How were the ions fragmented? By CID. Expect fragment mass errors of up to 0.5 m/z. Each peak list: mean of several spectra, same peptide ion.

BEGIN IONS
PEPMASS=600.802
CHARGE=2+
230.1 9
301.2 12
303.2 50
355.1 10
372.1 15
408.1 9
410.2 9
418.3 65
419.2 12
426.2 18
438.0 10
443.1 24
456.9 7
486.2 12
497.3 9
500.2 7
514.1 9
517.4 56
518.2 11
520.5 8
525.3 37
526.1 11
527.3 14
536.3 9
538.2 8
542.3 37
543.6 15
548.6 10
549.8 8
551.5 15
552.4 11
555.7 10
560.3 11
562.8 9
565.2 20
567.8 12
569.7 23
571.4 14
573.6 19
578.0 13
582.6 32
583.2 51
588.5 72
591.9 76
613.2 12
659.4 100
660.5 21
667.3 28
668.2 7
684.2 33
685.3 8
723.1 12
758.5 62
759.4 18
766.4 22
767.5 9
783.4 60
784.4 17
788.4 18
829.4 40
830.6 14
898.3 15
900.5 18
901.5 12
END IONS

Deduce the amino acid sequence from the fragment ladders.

For precursor m/z 600.802 and charge 2+: neutral mass 1199.589 Da.

y ions, from the C-terminus, starting at water plus a proton (19.018):
y2 303.2: +284.2 = a gap, perhaps F + H, or H + M(+15.99), or K/Q + R
y3 418.3: +115.1 = D
y4 517.4: +99.1 = V
y5 588.5: +71.1 = A
y6 659.4: +70.9 = A
y7 758.5: +99.1 = V
y8 829.4: +70.9 = A
y9 900.5: +71.1 = A
Subtracting the last y ion from MH+: 300.1 = a gap, perhaps H + Y, or N + W

Here is the b series, read from the N-terminus and starting from a proton (1.007):
b2 230.1: +229.1 = a gap, perhaps D + N, or K/Q + T
b3 301.2: +71.1 = A
b4 372.1: +70.9 = A
b5 443.1: +71.0 = A
b6 542.3: +99.2 = V
b7 613.2: +70.9 = A
b8 684.2: +71.0 = A
b9 783.4: +99.2 = V
b10 898.3: +114.9 = D
Delta mass, final b ion to full peptide (MH+ minus water): 284.3 = a gap, perhaps F + H, or H + M(+15.99), or K/Q + R

Putting the steps together: <gap 229.1>AAAVAAVD<gap 284.2>. This is not a full sequence.

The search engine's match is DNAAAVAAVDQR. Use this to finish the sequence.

DN accounts for the 229.1 gap (calc. 229.070).
QR accounts for the 284.2 gap (calc. 284.160).
Peptide mass: 1199.589 Da (calculated).

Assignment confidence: confident, 99%
Assigned peaks:
  230.1 b2
  301.2 b3
  303.2 y2
  355.1 b4-NH3
  372.1 b4
  418.3 y3
  419.2 y3 isotope
  426.2 b5-NH3
  443.1 b5
  500.2 y4-NH3
  517.4 y4
  542.3 b6
  543.6 y11^2+
  588.5 y5
  591.9 precursor-H2O^2+
  613.2 b7
  659.4 y6
  660.5 y6 isotope
  667.3 b8-NH3
  668.2 b8-NH3 isotope
  684.2 b8
  685.3 b8 isotope
  758.5 y7
  759.4 y7 isotope
  766.4 b9-NH3
  767.5 b9-NH3 isotope
  783.4 b9
  784.4 b9 isotope
  829.4 y8
  830.6 y8 isotope
  898.3 b10
  900.5 y9
  901.5 y9 isotope